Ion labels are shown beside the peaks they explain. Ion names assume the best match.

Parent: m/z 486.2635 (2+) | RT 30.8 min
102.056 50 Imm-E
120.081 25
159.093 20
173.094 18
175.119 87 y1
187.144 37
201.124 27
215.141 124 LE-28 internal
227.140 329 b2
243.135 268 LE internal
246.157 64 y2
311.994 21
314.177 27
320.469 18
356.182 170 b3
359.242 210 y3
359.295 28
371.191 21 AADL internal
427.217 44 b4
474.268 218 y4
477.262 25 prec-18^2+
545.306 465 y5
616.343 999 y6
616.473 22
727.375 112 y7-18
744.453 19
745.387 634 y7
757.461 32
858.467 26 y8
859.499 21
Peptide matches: {"[Acetyl]-ALEAADLAR": 0.99}
Modifications: acetylation on the N-terminus; Monoisotopic mass: 970.5084 Da; Precursor mass error: +4.2 ppm; Backbone bonds with an ion: 8 of 8; Protein match: Phenylacetate-coenzyme A ligase (SAMN02745219_00225, A0A1M6APC6); Position in protein: 2-10; Precursor neutral mass: 970.512 Da; Stretches of unproven order: none

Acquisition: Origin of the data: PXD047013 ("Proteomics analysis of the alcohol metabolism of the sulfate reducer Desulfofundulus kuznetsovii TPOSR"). The sample comes from Desulfofundulus sp. TPOSR. The sample: strain: TPOSR (DSM 110707); genome: GCF_011393055.1; material: cells; treatment: lactate (20 mM) as electron donor; time: mid-exponential phase. Protein cleavage by trypsin. Acquisition details: instrument Orbitrap Exploris 480, fragmentation HCD.